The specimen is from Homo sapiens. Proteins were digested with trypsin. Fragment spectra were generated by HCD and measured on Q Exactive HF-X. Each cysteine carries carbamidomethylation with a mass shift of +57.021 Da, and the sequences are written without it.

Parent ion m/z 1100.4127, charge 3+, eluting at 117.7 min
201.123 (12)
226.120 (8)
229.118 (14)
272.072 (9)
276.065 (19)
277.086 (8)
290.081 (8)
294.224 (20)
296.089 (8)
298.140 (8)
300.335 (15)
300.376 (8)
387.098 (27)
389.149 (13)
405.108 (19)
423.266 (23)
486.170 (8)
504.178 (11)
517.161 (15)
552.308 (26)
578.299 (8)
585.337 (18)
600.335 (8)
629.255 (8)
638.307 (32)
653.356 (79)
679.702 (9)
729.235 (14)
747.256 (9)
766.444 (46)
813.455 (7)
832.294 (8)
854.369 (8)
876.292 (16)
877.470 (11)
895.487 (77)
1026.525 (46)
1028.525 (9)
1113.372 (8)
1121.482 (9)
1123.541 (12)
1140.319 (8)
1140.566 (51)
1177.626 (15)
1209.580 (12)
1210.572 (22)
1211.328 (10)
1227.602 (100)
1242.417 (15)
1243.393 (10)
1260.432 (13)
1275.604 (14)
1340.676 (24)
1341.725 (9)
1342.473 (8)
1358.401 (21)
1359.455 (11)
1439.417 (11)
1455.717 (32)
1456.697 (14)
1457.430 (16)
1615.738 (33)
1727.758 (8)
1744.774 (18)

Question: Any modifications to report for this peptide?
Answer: Yes. Modification(s): oxidation on M4, phosphorylation on T6, phosphorylation on S8 and a heavy SILAC label on R26.

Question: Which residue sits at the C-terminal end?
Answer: R, that is, arginine.

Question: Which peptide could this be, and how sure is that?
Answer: EEEM(+15.99)ET(+79.97)ES(+79.97)DAEVECDLSNMEITEELR(+6.02)
Certainty: 99%
Also possible: nothing close

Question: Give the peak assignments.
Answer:
internal-LS	201.123
internal-EV	229.118
internal-EC-H2O	272.072
internal-CD	276.065
internal-EM(+15.99)	277.086
internal-EC	290.081
y2	294.224
internal-ECD-H2O	387.098
internal-VEC	389.149
internal-ECD	405.108
y3	423.266
internal-VECD	504.178
b4-H2O	517.161
y4	552.308
y5	653.356
b6-H3PO4	747.256
y6	766.444
b7-H3PO4	876.292
y7-H2O	877.470
y7	895.487
y8	1026.525
y9-NH3	1123.541
y9	1140.566
y10-H2O	1209.580
y10-NH3	1210.572
y10	1227.602
y11	1340.676
b11-H3PO4	1358.401
y12	1455.717
y13	1615.738
y14-NH3	1727.758
y14	1744.774

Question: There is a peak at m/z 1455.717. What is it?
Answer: m/z 1455.717, ion y12, the last 12 residues (DLSNMEITEELR), charge 1+.

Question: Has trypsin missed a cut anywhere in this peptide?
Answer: No missed cleavages.

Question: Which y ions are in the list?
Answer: y2, y3, y4, y5, y6, y7, y8, y9, y10, y11, y12, y13 and y14.